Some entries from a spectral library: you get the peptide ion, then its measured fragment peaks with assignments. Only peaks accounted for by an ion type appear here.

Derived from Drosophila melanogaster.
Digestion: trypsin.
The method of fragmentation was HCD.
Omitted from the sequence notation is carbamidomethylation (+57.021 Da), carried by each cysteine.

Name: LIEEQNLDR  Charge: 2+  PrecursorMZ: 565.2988
903.421:100 y7
199.181:79 a2
774.378:27 y6
175.120:25 y1
227.176:21 b2
645.334:16 y5
885.411:12 y7-H2O
1016.506:10 y8
517.275:9 y4
290.147:6 y2
886.401:6 y7-NH3
403.232:4 y3
243.135:4 internal IE
628.307:4 y5-NH3
241.083:3 internal EE-H2O
215.140:3 internal IE-CO
756.365:3 y6-H2O
356.219:2 b3
259.093:2 internal EE
272.137:2 y2-H2O
101.072:2 imm(Q)
500.248:2 y4-NH3
158.093:2 y1-NH3
112.088:2 imm(R-NH3)
627.324:2 y5-H2O
102.056:2 imm(E)
231.098:1 internal EE-CO
273.120:1 y2-NH3
Probability: 99%

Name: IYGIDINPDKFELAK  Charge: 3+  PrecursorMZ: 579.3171
136.076:100 imm(Y)
249.161:60 a2
947.523:50 y8
143.118:27 internal GI-CO
286.140:25 internal GID
129.103:24 y1-H2O
120.081:24 imm(F)
201.124:24 y2-NH3
1061.569:22 y9
171.113:16 internal GI
730.387:14 y13++
147.113:12 y1
607.349:11 y5
243.135:11 internal EL
735.442:11 y6
1289.697:10 y11
334.176:9 b3
215.140:9 internal EL-CO
218.151:9 y2
617.293:9 internal PDKFE
130.087:8 y1-NH3
Probability: 99%

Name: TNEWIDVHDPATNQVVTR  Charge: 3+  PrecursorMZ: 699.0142
985.546:100 y9
216.099:59 b2
1100.575:34 y10
110.072:32 imm(H)
345.142:29 b3
253.094:25 internal HD
175.120:23 y1
352.164:20 internal DVH
159.092:19 imm(W)
237.135:16 internal VH
817.456:16 y7
467.190:15 internal DVHD
1237.631:14 y11
375.236:14 y3
716.408:14 y6
199.072:13 b2-NH3
474.306:12 y4
328.115:11 b3-NH3
619.319:11 y11++
782.908:10 y14++
602.364:10 y5
276.168:10 y2
209.140:9 internal VH-CO
201.124:9 internal VT
415.198:8 internal WID
102.056:8 imm(E)
228.135:7 internal QV
465.248:7 internal IDVH
101.072:7 imm(Q)
200.140:7 internal QV-CO
158.093:7 y1-NH3
Probability: 99%

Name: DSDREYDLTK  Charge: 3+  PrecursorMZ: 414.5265
129.103:100 y1-H2O
147.113:78 y1
136.076:55 imm(Y)
130.087:48 y1-NH3
248.162:26 y2
175.072:23 a2
361.245:20 y3
476.273:19 y4
102.056:18 imm(E)
520.259:13 y8++
766.302:12 b6
230.151:10 y2-H2O
Probability: 99%